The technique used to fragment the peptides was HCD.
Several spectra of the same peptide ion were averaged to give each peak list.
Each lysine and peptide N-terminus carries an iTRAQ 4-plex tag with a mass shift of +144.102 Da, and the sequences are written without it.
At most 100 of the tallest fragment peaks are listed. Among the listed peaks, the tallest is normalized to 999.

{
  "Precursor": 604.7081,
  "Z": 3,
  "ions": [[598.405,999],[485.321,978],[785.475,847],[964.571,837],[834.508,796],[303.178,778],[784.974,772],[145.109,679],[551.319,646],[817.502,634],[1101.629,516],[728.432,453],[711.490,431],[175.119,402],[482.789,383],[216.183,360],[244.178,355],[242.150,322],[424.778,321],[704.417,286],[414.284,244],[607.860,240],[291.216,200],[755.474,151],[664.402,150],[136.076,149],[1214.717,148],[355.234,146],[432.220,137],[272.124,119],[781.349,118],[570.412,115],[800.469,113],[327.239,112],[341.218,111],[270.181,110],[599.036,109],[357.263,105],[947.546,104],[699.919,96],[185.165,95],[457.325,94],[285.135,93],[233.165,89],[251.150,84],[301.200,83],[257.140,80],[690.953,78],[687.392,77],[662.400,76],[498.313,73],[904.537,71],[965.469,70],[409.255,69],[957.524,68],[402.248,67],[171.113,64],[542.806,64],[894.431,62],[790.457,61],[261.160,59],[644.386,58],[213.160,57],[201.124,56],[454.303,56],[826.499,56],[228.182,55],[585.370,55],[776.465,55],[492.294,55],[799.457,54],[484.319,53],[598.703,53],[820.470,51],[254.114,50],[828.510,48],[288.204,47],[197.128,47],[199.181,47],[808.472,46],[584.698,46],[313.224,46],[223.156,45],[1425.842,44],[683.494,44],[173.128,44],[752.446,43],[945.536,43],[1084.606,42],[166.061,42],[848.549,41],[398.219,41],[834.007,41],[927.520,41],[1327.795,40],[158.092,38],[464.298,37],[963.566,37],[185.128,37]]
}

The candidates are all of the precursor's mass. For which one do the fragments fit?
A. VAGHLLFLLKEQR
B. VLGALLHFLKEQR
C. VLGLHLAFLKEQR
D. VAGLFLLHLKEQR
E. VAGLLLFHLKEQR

B, i.e. VLGALLHFLKEQR. Ion matches (b and y): 11 for A, 28 for B, 20 for C, 14 for D and 20 for E.

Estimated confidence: 99%
Fragment annotation:
175.119  y1
303.178  y2
432.220  y3
704.417  y4
817.502  y5
409.255  y5++
964.571  y6
482.789  y6++
1101.629  y7
551.319  y7++
1214.717  y8
607.860  y8++
1327.795  y9
664.402  y9++
699.919  y10++
728.432  y11++
784.974  y12++
244.178  b1
357.263  b2
414.284  b3
485.321  b4
598.405  b5
711.490  b6
848.549  b7
424.778  b7++
498.313  b8++
690.953  b10++
755.474  b11++
158.092  y1-NH3
687.392  y4-NH3
800.469  y5-NH3
947.546  y6-NH3
1084.606  y7-NH3
542.806  y7-NH3++
776.465  y12-NH3++
216.183  a1
457.325  a4
570.412  a5
683.494  a6
598.703  p-H2O+++
599.036  p-NH3+++
171.113  LG internal
185.128  AL internal
223.156  LH-CO internal
233.165  FL-CO internal
242.150  LGA internal
251.150  LH internal
257.140  HF-CO internal
261.160  FL internal
285.135  HF internal
355.234  LGAL internal
398.219  LHF internal
402.248  KE internal
662.400  FLKE internal
145.109  tag ion
785.475  y12++ M+1